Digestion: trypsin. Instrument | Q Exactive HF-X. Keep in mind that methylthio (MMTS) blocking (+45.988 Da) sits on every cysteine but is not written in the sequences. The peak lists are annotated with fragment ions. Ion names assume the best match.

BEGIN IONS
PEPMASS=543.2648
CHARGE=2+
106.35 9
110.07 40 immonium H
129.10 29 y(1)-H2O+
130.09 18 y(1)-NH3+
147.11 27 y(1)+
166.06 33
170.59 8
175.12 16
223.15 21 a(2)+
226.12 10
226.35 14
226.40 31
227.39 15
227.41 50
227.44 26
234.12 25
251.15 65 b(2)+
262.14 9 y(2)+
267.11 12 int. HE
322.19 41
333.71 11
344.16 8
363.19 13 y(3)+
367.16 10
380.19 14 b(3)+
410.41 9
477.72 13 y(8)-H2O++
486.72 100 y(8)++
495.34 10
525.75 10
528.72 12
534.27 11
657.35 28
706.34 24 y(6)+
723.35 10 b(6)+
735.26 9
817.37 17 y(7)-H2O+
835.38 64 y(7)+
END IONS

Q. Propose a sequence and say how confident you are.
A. LHENTQTDK (confidence 99%)

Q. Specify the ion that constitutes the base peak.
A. Ion y(8)++ is the peak at m/z 486.72: the last 8 residues (HENTQTDK), charge 2+.

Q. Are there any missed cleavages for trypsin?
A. It has none.

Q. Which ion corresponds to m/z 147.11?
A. The peak at m/z 147.11 comes from y(1)+, that is, the last residue (K), charge 1+.